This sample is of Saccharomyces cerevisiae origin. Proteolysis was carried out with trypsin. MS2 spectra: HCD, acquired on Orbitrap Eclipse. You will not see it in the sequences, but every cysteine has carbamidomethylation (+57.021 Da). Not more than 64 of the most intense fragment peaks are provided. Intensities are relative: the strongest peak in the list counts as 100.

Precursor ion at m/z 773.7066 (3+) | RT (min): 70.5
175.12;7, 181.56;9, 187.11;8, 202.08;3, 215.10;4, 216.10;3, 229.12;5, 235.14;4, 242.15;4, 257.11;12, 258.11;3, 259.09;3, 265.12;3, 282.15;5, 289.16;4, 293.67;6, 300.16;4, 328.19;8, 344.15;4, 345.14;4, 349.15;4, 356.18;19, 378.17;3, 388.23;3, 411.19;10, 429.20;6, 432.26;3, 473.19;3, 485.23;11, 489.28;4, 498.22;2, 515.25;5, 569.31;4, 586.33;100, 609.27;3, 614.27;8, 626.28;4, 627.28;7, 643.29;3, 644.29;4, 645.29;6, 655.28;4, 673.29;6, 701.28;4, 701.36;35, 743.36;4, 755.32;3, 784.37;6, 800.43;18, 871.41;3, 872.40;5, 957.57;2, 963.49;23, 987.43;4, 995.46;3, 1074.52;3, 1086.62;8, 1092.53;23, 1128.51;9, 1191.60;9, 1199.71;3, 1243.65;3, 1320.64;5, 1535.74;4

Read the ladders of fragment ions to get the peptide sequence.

Charge 3+ and m/z 773.7066 put the neutral mass of the precursor at 2318.098 Da.

The y series goes from the C-terminus, and its starting value is water plus a proton (19.018):
y1 175.12: +156.10 = R
y2 289.16: +114.04 = N
y3 388.23: +99.07 = V
y4 489.28: +101.05 = T
y5 586.33: +97.05 = P
y6 701.36: +115.03 = D
y7 800.43: +99.07 = V
y8 963.49: +163.06 = Y
y9 1092.53: +129.04 = E
y10 1191.60: +99.07 = V
y11 1320.64: +129.04 = E
y13 1535.74: +215.10 = a mass that would fit N + T, or Q + S
Step from the final y ion to the whole peptide (MH+): 783.37 = a gap, not read here

b ions, from the N-terminus, starting at a proton (1.007):
b2 257.11: +256.10 = a mass that would fit Q + Q
b3 356.18: +99.07 = V
b4 485.23: +129.05 = E
b5 614.27: +129.04 = E
b? 784.37: +170.10 = a mass that would fit A + V, or G + L/I
b? 871.41: +87.04 = S
b? 1128.51: +257.10 = a mass that would fit A + W, or C(+57.02) + P, or E + Q

Given the precursor mass, the b ion at 871.41 and the y ion at 1320.64 break bonds that are 128.06 apart: Q

Result: [gap 256.10]VEE[gap 170.10]SQEVEYVDPTVNR, incomplete where a mass is shown.

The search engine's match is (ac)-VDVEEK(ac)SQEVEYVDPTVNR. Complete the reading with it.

Gap 256.10 -> (ac)-VD (256.106)
Gap 170.10 -> K(ac) (170.106)
Total: 2318.091 Da calculated, 2318.098 Da from the precursor.

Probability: 0.99
Matched peaks: 175.12 (y1), 187.11 (internal DV-CO), 215.10 (internal DV), 216.10 (internal SQ), 229.12 (a2), 257.11 (b2), 258.11 (internal QE), 259.09 (internal EE), 282.15 (internal EK(ac)-H2O), 289.16 (y2), 293.67 (y5^2), 300.16 (internal EK(ac)), 328.19 (a3), 344.15 (internal DVE), 345.14 (internal SQE), 356.18 (b3), 378.17 (internal YVD), 388.23 (y3), 411.19 (internal EEK(ac)-H2O), 429.20 (internal EEK(ac)), 473.19 (internal DVEE), 485.23 (b4), 489.28 (y4), 515.25 (internal EK(ac)SQ), 569.31 (y5-NH3), 586.33 (y5), 614.27 (b5), 701.36 (y6), 784.37 (b6), 800.43 (y7), 871.41 (b7), 963.49 (y8), 1074.52 (y9-H2O), 1092.53 (y9), 1128.51 (b9), 1191.60 (y10), 1320.64 (y11), 1535.74 (y13)